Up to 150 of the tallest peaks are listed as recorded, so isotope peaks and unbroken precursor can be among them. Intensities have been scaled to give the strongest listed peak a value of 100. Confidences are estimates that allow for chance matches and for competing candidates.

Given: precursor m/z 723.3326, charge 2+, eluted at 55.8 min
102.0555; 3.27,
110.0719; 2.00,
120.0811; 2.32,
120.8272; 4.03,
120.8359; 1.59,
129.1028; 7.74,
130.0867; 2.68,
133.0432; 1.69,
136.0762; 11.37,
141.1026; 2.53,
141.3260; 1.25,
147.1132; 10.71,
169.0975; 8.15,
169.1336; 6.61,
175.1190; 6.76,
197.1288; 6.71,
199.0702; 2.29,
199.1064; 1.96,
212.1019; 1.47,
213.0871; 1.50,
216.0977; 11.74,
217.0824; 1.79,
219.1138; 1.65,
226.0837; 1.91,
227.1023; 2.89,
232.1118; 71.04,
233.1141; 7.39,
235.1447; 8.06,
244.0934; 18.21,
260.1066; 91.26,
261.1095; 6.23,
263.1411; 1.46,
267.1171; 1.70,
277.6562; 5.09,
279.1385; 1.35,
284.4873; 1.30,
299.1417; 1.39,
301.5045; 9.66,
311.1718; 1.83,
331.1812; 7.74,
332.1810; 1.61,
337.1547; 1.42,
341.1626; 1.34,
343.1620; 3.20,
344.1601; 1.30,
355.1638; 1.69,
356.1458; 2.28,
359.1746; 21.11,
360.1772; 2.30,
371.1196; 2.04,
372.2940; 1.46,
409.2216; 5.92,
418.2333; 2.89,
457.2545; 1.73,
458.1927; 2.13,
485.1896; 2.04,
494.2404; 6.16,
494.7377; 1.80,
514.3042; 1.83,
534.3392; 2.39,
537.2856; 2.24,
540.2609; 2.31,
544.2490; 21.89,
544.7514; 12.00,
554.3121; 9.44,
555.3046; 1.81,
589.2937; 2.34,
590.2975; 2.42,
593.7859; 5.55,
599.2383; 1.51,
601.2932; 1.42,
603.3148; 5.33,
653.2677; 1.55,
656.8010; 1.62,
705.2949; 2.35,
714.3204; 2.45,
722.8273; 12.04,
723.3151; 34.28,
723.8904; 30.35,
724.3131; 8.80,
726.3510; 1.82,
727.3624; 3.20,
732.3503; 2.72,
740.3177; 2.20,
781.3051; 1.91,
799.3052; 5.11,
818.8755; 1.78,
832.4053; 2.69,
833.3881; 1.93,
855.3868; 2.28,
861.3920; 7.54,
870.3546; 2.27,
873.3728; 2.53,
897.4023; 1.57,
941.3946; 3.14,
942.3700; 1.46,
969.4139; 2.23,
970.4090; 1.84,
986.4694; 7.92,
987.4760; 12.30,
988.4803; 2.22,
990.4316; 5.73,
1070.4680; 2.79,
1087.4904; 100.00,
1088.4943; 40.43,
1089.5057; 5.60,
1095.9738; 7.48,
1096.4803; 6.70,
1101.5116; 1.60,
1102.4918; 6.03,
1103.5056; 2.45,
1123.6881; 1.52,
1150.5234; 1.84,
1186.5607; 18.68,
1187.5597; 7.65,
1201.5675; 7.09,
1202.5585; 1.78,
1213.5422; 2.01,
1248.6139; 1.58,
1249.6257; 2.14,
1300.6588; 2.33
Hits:
#1 C[Carbamidomethyl]VVPEEENAEAAK: 99%
PTMs: carbamidomethylation on C1
Calculated mass: 1444.6504 Da
Error: +0.2 ppm
Matched intensity: 62%
Cleavages seen: 8 of 12
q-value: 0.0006
Precursor neutral mass: 1444.651 Da
Residues whose order the peaks leave open: C1-V2, N8-A9, E10-A12
Explained peaks: 1087.4904 y10, 260.1066 b2, 232.1118 a2, 1088.4943 y10 isotope, 544.2490 y10²⁺, 359.1746 b3, 1186.5607 y11, 244.0934 int EN, 544.7514 y10²⁺ isotope, 216.0977 int EN-CO, 147.1132 y1, 129.1028 y1-H2O, 331.1812 a3, 1187.5597 y11 isotope, 861.3920 y8, 233.1141 a2 isotope, 197.1288 int VP, 169.1336 int VP-CO, 261.1095 b2 isotope, 990.4316 y9, 1089.5057 y10 2nd isotope, 593.7859 y11²⁺, 603.3148 y6, 102.0555 Imm-E, 343.1620 int AEAA, 227.1023 int PE, 418.2333 y4, 1070.4680 y10-NH3, 732.3503 y7, 130.0867 y1-NH3, 714.3204 b6, 360.1772 b3 isotope, 356.1458 int PEE, 485.1896 int PEEE, 199.1064 int PE-CO, 226.0837 int EN-H2O, 133.0432 a1, 332.1810 a3 isotope, 341.1626 b3-H2O

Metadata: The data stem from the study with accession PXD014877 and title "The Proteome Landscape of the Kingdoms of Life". Experimental condition: organism: Gallus gallus; fraction: high-pH fraction 7. Digestion protease: trypsin. Instrument: Q Exactive (fragmentation by HCD).